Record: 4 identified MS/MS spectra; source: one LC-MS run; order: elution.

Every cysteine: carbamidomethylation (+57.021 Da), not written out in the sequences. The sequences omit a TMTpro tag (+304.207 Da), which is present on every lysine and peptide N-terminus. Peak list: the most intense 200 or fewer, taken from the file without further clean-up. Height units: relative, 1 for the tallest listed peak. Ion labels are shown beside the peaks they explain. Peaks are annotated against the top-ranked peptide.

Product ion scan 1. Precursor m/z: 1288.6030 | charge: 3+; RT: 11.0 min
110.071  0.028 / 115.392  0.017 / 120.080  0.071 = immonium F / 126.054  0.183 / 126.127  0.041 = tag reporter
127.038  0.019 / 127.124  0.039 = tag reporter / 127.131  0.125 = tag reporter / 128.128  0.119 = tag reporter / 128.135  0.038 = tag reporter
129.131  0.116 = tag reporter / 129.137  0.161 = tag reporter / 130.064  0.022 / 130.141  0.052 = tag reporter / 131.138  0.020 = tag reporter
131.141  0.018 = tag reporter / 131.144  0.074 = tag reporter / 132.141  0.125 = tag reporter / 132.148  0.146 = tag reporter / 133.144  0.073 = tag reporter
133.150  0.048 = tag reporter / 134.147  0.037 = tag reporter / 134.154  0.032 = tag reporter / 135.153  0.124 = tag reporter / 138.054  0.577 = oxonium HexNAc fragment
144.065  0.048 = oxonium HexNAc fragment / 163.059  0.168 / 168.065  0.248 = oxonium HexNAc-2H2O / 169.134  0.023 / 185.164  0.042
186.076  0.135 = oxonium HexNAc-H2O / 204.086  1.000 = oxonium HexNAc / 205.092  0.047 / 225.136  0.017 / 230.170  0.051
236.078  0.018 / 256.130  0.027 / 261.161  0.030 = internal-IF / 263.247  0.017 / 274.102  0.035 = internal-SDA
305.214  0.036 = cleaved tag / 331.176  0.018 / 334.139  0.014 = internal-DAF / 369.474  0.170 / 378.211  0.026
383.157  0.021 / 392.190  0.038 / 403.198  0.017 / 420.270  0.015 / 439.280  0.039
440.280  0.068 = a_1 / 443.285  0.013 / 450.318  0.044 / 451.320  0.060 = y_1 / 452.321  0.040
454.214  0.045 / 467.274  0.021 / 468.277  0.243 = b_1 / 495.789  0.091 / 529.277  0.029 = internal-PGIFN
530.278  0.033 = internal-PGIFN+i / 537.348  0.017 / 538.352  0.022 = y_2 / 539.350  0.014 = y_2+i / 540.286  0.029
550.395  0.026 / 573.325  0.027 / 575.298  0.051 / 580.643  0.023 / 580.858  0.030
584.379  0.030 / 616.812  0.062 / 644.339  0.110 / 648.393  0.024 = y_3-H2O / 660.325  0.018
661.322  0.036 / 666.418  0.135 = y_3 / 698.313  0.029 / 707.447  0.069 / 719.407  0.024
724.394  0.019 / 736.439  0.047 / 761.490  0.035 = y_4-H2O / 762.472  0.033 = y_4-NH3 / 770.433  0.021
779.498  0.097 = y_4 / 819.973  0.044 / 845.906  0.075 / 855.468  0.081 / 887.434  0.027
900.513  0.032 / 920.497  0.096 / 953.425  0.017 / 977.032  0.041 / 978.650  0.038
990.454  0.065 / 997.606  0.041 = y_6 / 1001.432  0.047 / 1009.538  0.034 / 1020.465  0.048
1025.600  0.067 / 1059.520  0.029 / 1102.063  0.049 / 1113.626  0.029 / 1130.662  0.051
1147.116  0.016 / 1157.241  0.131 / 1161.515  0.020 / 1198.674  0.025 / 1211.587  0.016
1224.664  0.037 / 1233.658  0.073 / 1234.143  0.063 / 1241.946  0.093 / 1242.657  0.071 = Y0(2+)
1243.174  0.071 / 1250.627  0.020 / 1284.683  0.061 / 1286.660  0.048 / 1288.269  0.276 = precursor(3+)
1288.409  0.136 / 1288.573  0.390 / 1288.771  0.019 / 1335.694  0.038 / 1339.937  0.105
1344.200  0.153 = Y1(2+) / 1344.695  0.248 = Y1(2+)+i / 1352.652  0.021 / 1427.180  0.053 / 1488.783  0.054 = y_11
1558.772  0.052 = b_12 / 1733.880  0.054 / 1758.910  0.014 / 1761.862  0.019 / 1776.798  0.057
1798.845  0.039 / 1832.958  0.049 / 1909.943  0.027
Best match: YPGIFN[Glycan:HexNAc2Hex6]STTSDAFLQSK as its M+1 isotope, probability 0.90
Modifications: an N-glycan of composition HexNAc2Hex6 on N6 | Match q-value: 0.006

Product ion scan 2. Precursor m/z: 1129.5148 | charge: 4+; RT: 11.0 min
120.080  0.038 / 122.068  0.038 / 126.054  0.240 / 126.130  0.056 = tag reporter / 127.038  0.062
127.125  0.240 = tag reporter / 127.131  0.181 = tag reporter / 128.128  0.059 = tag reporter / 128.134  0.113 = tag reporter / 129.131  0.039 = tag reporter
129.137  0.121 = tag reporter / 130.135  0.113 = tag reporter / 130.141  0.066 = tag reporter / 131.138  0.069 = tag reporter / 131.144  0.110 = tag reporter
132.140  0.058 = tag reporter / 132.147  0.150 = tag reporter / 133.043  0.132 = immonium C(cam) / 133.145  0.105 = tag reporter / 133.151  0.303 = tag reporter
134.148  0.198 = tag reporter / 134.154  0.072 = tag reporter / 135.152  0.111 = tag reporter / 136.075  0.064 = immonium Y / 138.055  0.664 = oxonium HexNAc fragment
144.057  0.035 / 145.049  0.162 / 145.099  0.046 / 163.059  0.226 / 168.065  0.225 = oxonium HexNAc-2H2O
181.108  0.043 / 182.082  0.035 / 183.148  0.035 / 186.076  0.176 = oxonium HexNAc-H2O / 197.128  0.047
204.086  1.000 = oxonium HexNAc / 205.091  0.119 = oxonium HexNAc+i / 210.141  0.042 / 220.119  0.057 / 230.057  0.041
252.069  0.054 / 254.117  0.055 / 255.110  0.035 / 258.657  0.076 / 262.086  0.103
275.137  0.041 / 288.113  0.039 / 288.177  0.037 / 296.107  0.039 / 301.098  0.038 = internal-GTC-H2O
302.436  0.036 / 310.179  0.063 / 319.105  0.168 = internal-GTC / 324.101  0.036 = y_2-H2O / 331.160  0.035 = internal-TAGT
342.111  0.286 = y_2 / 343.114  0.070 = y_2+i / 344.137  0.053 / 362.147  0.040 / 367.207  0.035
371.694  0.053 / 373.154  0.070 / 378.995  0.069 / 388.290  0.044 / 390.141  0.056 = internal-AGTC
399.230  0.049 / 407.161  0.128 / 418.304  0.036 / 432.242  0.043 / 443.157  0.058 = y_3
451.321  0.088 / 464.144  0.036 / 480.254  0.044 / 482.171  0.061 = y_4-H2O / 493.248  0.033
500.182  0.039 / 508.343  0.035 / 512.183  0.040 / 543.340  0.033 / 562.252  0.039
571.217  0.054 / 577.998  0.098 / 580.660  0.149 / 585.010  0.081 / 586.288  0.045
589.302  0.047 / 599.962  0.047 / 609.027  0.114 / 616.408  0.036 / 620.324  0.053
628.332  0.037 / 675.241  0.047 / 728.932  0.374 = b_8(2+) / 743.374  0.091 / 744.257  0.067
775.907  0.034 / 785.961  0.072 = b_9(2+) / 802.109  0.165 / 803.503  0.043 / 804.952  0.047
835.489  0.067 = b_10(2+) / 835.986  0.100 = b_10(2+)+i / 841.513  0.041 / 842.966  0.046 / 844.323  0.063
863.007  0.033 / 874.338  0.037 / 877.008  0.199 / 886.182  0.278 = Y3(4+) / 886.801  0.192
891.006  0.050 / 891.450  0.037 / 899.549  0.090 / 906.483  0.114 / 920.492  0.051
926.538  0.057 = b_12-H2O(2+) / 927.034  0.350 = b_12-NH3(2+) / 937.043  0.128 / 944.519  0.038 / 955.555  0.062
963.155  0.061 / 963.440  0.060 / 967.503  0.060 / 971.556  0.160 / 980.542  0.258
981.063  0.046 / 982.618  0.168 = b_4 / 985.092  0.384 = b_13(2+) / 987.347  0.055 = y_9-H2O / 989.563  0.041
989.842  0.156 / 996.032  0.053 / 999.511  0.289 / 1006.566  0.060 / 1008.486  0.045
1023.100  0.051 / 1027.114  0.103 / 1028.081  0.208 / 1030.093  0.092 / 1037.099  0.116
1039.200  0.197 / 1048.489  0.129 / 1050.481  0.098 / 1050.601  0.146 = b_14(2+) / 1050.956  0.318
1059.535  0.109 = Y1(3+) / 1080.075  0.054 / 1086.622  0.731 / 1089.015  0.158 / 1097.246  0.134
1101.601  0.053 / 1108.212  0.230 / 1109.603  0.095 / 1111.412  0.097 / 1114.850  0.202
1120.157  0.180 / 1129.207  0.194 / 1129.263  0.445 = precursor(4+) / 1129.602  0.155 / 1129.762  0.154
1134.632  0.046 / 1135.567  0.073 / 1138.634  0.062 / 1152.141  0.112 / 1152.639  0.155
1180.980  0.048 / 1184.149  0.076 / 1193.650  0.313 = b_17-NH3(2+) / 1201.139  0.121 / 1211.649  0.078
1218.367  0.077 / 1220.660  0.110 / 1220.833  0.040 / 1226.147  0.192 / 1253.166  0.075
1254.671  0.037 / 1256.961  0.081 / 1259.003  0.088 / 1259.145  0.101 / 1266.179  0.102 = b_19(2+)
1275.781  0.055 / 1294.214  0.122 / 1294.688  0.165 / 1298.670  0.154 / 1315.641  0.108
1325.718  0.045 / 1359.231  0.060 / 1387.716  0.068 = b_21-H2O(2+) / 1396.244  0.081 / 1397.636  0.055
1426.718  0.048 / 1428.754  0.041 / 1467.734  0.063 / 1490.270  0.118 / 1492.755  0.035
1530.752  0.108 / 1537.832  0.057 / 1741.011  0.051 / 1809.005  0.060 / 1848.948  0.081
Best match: STGKPTLYNVSLVMSDTAGTCY with an N-glycan of about 1541 Da, composition not settled, taking the precursor as the M+1 isotope peak, probability 0.90

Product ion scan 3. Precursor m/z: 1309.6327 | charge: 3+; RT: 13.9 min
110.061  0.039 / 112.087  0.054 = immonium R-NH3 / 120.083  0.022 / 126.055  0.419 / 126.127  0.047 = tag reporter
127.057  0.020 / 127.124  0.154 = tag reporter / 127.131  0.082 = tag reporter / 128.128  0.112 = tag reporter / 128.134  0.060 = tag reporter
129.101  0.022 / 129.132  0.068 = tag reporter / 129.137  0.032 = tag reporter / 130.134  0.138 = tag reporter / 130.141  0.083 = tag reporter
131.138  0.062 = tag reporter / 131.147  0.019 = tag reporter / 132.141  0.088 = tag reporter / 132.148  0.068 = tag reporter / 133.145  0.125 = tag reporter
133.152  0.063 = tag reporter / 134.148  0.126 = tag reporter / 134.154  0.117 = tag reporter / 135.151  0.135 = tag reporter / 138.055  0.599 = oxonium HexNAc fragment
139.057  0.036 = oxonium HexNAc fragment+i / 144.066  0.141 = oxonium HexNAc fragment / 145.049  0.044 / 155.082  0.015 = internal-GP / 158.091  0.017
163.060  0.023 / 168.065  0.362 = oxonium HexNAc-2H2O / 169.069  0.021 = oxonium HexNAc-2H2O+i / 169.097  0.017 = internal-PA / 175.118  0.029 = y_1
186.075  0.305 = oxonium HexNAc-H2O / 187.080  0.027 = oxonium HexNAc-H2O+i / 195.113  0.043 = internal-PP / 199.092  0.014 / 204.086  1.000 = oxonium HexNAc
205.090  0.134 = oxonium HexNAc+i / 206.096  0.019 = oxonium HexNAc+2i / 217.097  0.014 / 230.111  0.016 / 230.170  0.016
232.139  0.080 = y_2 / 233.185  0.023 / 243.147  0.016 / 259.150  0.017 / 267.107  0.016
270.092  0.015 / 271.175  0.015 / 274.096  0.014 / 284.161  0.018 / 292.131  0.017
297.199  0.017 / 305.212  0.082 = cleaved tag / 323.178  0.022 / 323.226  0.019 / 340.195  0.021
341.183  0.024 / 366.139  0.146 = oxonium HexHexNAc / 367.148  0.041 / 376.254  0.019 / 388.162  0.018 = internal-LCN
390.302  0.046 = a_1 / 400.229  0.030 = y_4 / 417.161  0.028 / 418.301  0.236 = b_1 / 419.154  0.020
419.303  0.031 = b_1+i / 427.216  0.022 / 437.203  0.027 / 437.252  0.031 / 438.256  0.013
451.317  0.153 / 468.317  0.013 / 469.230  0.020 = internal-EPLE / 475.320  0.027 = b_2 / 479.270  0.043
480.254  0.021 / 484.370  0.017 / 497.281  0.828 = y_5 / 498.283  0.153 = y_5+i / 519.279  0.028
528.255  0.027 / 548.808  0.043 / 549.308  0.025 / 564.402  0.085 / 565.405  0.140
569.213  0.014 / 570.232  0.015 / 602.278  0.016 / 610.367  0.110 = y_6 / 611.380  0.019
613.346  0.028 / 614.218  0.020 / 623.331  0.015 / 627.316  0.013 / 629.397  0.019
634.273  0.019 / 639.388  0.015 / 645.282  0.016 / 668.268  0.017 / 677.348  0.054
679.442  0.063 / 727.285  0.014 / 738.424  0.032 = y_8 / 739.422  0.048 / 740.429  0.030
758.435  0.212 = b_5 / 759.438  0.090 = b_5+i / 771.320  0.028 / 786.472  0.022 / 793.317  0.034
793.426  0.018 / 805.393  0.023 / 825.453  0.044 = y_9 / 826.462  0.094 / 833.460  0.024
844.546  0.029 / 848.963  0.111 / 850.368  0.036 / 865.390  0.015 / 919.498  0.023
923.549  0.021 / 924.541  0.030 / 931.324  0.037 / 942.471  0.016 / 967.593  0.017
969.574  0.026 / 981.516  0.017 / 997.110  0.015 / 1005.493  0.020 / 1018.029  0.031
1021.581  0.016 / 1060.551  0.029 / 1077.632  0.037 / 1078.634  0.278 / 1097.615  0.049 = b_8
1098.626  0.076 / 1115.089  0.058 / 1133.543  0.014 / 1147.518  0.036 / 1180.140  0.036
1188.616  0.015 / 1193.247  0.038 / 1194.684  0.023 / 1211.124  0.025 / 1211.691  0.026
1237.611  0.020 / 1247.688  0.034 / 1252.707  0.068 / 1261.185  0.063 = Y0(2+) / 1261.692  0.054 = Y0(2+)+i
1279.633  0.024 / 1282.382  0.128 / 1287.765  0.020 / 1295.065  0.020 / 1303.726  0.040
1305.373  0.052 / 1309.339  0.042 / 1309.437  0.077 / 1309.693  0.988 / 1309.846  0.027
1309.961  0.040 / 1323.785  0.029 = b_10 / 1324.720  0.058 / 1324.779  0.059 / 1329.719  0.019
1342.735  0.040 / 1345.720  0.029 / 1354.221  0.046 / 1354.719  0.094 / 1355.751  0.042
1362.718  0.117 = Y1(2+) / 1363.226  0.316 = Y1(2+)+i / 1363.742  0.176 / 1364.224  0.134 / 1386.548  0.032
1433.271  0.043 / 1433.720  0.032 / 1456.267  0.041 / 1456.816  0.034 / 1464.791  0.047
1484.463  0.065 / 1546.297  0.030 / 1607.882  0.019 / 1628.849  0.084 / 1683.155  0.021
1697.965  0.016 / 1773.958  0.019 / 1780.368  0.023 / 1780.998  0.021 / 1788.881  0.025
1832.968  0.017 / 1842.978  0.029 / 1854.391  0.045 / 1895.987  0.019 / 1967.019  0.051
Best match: IGPGEPLELLCNVSGALPPAGR with an N-glycan of about 1404 Da, composition not settled, taking the precursor as the M+2 isotope peak, probability 0.90

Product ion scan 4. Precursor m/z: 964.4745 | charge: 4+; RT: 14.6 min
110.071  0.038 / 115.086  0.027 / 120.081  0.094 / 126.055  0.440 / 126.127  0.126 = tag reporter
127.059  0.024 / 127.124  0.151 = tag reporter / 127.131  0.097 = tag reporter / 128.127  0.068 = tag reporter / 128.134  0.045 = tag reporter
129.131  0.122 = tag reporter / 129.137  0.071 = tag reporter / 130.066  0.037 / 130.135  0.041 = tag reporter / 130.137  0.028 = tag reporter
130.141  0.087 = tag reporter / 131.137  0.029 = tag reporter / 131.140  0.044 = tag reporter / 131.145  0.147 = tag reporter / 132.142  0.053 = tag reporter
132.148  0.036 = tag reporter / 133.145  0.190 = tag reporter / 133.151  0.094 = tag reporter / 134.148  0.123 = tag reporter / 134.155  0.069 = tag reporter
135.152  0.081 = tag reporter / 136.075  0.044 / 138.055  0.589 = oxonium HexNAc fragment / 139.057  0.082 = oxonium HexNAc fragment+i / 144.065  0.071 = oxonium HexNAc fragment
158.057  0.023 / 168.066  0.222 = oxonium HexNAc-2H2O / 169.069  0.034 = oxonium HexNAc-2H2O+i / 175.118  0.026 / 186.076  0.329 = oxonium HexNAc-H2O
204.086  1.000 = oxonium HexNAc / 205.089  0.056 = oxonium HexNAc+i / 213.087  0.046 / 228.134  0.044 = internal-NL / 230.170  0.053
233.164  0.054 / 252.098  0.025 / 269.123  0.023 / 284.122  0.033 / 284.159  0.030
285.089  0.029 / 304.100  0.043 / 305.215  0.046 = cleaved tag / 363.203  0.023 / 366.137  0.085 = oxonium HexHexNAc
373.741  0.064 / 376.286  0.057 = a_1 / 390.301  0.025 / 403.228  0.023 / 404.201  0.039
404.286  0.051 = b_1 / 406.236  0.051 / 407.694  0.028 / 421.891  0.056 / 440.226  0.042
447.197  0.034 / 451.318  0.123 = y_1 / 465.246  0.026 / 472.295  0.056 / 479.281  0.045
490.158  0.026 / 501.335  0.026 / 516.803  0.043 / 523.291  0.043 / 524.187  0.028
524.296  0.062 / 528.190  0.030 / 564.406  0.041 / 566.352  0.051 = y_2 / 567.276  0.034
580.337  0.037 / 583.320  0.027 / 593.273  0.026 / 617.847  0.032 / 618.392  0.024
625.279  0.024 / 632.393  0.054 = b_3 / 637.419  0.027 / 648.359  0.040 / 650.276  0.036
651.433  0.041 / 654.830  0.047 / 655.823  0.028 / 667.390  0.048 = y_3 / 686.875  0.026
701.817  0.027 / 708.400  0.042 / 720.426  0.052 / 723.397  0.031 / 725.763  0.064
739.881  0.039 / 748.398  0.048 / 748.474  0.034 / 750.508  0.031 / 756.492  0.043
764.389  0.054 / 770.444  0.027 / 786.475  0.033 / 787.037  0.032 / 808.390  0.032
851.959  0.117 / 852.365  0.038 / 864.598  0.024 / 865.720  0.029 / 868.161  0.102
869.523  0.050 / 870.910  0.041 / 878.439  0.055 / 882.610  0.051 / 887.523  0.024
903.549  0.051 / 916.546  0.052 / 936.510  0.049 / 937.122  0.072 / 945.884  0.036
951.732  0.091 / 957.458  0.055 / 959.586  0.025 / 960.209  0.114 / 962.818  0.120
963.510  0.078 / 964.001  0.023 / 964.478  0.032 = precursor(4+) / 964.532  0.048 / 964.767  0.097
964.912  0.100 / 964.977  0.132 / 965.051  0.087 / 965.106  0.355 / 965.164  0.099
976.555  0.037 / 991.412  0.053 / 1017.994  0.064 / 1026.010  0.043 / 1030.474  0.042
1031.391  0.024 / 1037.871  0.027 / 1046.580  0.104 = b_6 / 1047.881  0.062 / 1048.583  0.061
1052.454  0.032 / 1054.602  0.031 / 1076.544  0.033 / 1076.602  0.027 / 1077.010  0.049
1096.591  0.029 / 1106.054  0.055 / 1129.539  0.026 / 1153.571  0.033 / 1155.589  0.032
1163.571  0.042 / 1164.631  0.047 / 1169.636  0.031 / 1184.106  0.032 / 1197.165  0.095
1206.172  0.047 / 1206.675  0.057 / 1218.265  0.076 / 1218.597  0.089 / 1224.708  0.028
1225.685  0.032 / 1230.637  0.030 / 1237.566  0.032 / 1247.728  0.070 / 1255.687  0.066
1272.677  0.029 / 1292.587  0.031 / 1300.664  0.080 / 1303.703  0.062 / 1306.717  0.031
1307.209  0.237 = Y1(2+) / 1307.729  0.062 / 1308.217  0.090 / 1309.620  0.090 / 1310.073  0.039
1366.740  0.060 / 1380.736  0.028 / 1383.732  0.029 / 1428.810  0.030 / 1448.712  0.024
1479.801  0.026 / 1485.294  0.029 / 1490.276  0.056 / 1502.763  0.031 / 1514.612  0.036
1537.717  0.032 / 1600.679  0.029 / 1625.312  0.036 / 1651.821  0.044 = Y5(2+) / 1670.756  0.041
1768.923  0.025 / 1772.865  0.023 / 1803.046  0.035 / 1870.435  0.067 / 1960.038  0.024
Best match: VIDLWDLAQSANLTDK with an N-glycan of about 1445 Da, composition not settled, probability 0.90

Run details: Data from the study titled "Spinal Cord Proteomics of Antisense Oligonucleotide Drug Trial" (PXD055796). This one is from Homo sapiens. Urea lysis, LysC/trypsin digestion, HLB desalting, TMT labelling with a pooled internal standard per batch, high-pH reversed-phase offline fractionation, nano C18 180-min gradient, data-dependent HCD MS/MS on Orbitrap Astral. Sample details: run type: fraction series; material: spinal cord tissue; extract: high-pH reversed-phase peptide fraction; fraction: 06. Enzyme used for proteolysis: trypsin. Instrument: Orbitrap Astral; fragmentation: HCD.